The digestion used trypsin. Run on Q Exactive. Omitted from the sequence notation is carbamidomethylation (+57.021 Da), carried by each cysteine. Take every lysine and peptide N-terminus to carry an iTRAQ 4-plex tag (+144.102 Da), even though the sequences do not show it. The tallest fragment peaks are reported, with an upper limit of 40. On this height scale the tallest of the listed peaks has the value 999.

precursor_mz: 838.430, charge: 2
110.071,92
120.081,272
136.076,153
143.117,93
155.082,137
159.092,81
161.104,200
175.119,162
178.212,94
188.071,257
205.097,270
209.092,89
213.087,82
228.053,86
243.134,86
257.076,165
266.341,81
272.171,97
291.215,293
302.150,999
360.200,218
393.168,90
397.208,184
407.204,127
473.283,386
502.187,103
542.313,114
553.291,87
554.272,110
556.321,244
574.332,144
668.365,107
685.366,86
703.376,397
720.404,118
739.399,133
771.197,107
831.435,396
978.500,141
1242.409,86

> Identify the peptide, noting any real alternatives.
SQLTEQFPGIEPW 90%

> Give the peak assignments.
205.097 is y1, 302.150 is y2, 360.200 is b2, 473.283 is b3, 574.332 is b4, 703.376 is b5, 831.435 is b6, 978.500 is b7, 556.321 is b4-H2O, 685.366 is b5-H2O, 155.082 is PG internal, 243.134 is IE internal, 397.208 is PGIE internal, 120.081 is F immonium, 159.092 is W immonium

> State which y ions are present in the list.
y1 and y2.

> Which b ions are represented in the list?
b2, b3, b4, b5, b6 and b7.

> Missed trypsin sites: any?
None present.